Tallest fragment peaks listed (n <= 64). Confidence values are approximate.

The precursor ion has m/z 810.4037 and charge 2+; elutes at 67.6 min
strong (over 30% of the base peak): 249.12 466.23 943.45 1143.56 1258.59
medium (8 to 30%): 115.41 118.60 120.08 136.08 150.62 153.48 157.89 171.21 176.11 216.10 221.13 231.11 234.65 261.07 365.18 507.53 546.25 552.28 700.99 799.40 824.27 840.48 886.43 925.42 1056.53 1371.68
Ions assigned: y(3) +SMK = 365.18; y(4) +T = 466.23; y(7) +GLY = 799.40; y(8) +S = 886.43; y(9) +G = 943.45; y(10) +L = 1056.53; y(11) +S = 1143.56; y(12) +D = 1258.59; y(13) +L = 1371.68; b(2) +FT = 249.12; b(2)-H2O = 231.11; b(5)-H2O = 546.25; a(2) = 221.13; F immonium = 120.08; Y immonium = 136.08
Suggested sequence: FTLDSLGSGLYTSMK
Estimated confidence: very high, 99%
Modified residues: none
Formula: C72H114N16O24S
Theoretical neutral mass: 1618.7913 Da
Mass error: +1.0 ppm
Share of listed intensity explained: 67%
Measured neutral mass: 1618.793 Da
Residues the ladder does not order: F1-T2, G9-Y11, S13-K15

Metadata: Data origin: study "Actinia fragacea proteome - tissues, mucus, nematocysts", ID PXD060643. Biological source: Actinia fragacea. Experimental condition: extract: SDT buffer protein extract, trypsin digest. Protease: trypsin. The mass spectrometer used for acquisition was Q Exactive HF.